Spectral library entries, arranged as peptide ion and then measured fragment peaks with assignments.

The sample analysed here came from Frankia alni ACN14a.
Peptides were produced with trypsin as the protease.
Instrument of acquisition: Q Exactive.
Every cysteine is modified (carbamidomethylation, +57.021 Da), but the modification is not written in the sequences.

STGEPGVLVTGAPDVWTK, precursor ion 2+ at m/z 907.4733
[129.103, 33%] [y1-H2O]  [136.076, 35%]  [147.113, 14%] [y1]  [155.082, 31%] [int(PG)]  [159.092, 21%] [Imm-W]  [169.097, 14%] [int(AP)]  [175.119, 44%]  [187.071, 18%] [int(GE)]
[189.087, 17%] [b2]  [209.140, 25%]  [215.139, 14%]  [226.155, 15%]  [228.098, 20%] [b3-H2O]  [237.135, 16%]  [248.160, 16%] [y2]  [254.150, 63%] [int(PGV)]
[328.666, 24%]  [339.239, 14%]  [346.209, 14%]  [367.234, 39%] [int(PGVL)]  [424.196, 16%]  [434.241, 23%] [y3]  [459.715, 33%]  [466.305, 21%] [int(PGVLV)]
[495.232, 24%]  [533.310, 24%] [y4]  [628.295, 15%] [b7]  [684.320, 22%]  [720.399, 29%] [y14(2+)]  [745.388, 64%] [y6]  [751.349, 24%]  [816.426, 16%] [y7]
[873.451, 45%] [y8]  [924.530, 64%]  [974.495, 100%] [y9]  [1055.548, 16%] [y10-H2O]  [1073.567, 57%] [y10]  [1186.651, 71%] [y11]  [1211.655, 14%]  [1439.791, 43%] [y14]
How sure: 0.99

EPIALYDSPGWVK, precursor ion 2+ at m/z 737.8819
[110.072, 13%]  [120.081, 16%]  [129.102, 13%] [y1-H2O]  [130.087, 8%] [y1-NH3]  [136.076, 21%] [Imm-Y]  [147.113, 17%] [y1]  [157.134, 22%] [int(IA-CO)]  [159.091, 12%] [Imm-W]
[175.119, 12%]  [181.097, 16%]  [183.149, 17%] [int(PI-CO)]  [185.129, 27%] [int(IA)]  [199.108, 18%] [a2]  [209.092, 26%] [b2-H2O]  [211.144, 11%] [int(PI)]  [227.103, 13%] [b2]
[244.165, 10%]  [246.181, 16%] [y2]  [282.181, 13%] [int(PIA)]  [294.181, 85%]  [322.176, 49%] [b3-H2O]  [341.159, 14%] [int(PGW)]  [365.218, 33%]  [393.213, 100%] [b4-H2O]
[411.224, 15%] [b4]  [412.233, 8%]  [432.262, 8%] [y3]  [440.228, 10%] [int(PGWV)]  [506.299, 14%] [b5-H2O]  [527.259, 6%]  [586.336, 62%] [y5]  [673.367, 52%] [y6]
[706.278, 7%]  [788.393, 40%] [y7]  [793.410, 8%]  [805.341, 7%]  [951.457, 86%] [y8]  [1064.541, 39%] [y9]  [1135.577, 38%] [y10]  [1248.655, 11%] [y11]
How sure: 0.99